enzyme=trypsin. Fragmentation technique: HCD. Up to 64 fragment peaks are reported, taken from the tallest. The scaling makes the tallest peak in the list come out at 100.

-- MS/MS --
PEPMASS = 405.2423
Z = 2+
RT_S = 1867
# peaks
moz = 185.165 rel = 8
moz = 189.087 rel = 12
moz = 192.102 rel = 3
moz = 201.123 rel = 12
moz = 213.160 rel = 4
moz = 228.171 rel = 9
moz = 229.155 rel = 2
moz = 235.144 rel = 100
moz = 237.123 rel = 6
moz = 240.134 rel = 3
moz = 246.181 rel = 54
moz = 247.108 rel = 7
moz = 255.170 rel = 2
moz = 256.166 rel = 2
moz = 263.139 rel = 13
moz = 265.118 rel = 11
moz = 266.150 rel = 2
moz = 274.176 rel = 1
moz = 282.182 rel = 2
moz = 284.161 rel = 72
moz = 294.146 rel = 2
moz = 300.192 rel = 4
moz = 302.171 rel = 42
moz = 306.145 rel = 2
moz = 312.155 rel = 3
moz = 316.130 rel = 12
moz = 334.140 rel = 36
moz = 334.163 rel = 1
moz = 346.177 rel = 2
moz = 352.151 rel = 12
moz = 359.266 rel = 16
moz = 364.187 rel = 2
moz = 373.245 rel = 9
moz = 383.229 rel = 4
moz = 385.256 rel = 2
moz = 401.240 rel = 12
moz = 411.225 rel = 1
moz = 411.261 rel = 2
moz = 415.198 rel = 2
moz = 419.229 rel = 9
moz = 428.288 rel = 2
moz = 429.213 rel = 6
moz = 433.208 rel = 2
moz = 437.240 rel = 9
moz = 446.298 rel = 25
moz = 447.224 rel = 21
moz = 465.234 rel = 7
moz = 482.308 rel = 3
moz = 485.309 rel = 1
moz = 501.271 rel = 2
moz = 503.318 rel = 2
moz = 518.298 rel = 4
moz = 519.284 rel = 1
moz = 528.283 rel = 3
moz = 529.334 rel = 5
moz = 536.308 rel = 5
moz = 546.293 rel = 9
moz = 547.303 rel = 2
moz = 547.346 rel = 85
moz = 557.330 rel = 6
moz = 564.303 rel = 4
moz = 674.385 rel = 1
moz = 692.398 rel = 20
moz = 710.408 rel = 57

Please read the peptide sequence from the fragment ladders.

With a charge of 2+, the precursor at m/z 405.2423 amounts to 808.470 Da as a neutral molecule.

y ladder, starting at 19.018 for water plus a proton, read from the C-terminus:
y2 246.181: +227.163 = a gap that fits K + V (order open)
y3 359.266: +113.085 = L/I
y4 446.298: +87.032 = S
y5 547.346: +101.048 = T
y6 710.408: +163.062 = Y
Spacing between the final y ion and MH+: 99.07 = V

b ions, from the N-terminus, starting at a proton (1.007):
b2 263.139: +262.132 = a gap that fits V + Y (order open)
b3 364.187: +101.048 = T
b5 564.303: +200.116 = a gap that fits L/I + S, or T + V (order open)
Difference between MH+ less water and the last b ion: 227.16 = a gap that fits K + V (order open)

So far the sequence reads VYTSL{227.163}, with masses in place of the unread parts. Each L may be isoleucine.

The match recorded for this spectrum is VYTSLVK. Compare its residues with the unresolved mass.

227.163 = VK (calculated 227.163)
The peptide's calculated mass is 808.469 Da.

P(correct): 0.99
Peak annotations: [(185.165, "int LV-CO"), (189.087, "int TS"), (201.123, "int SL"), (213.160, "int LV"), (228.171, "y2-H2O"), (229.155, "y2-NH3"), (235.144, "a2"), (237.123, "int YT-CO"), (246.181, "y2"), (247.108, "int YT-H2O"), (263.139, "b2"), (265.118, "int YT"), (274.176, "y5^2"), (282.182, "int SLV-H2O"), (284.161, "int TSL-H2O"), (300.192, "int SLV"), (302.171, "int TSL"), (334.140, "int YTS-H2O"), (346.177, "b3-H2O"), (352.151, "int YTS"), (359.266, "y3"), (364.187, "b3"), (401.240, "int TSLV"), (428.288, "y4-H2O"), (433.208, "b4-H2O"), (446.298, "y4"), (465.234, "int YTSL"), (529.334, "y5-H2O"), (536.308, "a5"), (546.293, "b5-H2O"), (547.346, "y5"), (564.303, "b5"), (692.398, "y6-H2O"), (710.408, "y6")]